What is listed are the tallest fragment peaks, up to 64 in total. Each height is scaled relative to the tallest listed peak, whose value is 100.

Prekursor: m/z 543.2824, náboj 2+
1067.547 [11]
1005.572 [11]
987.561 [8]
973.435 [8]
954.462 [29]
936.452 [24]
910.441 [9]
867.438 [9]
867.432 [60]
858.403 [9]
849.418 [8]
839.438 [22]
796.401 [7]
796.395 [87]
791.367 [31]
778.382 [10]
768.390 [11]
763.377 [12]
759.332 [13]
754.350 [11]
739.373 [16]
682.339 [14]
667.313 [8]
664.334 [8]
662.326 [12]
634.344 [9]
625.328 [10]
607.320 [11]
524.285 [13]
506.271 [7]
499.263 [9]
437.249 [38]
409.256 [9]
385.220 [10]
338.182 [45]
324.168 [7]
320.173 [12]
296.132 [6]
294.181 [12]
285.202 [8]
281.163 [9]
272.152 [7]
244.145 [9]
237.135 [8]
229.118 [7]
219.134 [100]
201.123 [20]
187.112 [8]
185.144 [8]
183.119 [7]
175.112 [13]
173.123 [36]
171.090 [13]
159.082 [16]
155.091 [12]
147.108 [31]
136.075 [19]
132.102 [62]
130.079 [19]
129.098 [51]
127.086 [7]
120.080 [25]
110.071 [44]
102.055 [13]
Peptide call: ISHVSTGGGASL [50%]; alternatively LSHVSTGGGASL [50%]
Peak assignments under the best match: 110.071 -> imm(H); 132.102 -> y1; 201.123 -> b2; 219.134 -> y2; 237.135 -> internal HV; 320.173 -> b3-H2O; 324.168 -> internal SHV; 338.182 -> b3; 409.256 -> a4; 437.249 -> b4; 506.271 -> b5-H2O; 524.285 -> b5; 607.320 -> b6-H2O; 625.328 -> b6; 739.373 -> b8; 778.382 -> b9-H2O; 796.395 -> b9; 839.438 -> a10; 849.418 -> b10-H2O; 867.432 -> b10; 936.452 -> b11-H2O; 954.462 -> b11

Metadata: Digestion: trypsin.